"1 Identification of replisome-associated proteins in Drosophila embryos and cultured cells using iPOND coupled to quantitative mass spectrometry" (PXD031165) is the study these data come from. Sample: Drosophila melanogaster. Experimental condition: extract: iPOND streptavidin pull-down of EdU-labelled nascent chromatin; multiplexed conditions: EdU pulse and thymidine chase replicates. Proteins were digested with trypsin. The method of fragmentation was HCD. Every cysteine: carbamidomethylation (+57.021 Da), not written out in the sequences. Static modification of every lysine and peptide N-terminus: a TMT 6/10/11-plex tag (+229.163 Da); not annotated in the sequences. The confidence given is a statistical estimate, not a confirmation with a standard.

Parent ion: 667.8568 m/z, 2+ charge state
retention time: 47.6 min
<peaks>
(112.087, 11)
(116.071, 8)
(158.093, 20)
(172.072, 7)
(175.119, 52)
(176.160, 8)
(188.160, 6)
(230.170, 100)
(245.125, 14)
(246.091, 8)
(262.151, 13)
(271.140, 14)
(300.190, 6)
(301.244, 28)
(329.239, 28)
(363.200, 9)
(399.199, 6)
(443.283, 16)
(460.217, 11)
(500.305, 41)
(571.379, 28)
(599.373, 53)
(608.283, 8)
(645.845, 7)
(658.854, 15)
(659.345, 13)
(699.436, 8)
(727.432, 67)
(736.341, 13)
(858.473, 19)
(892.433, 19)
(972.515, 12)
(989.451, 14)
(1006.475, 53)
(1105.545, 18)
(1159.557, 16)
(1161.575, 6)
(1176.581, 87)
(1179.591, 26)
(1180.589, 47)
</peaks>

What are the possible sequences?
VNGVQMNTSR, secure, 99%

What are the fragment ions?
230.170 = intact tag; 727.432 = b(5)+; 599.373 = b(4)+; 1006.475 = y(9)+; 175.119 = y(1)+; 500.305 = b(3)+; 571.379 = a(4)+; 301.244 = a(1)+; 329.239 = b(1)+; 158.093 = y(1)-NH3+; 858.473 = b(6)+; 892.433 = y(8)+; 443.283 = b(2)+; 658.854 = precursor-H2O++; 989.451 = y(9)-NH3+; 245.125 = y(2)-NH3+; 271.140 = internal NGV; 262.151 = y(2)+; 659.345 = precursor-NH3++; 736.341 = y(6)+; 972.515 = b(7)+; 112.087 = immonium R-NH3; 460.217 = y(4)-NH3+; 363.200 = y(3)+; 246.091 = internal MN; 608.283 = y(5)+; 699.436 = a(5)+; 172.072 = internal NG; 399.199 = internal NGVQ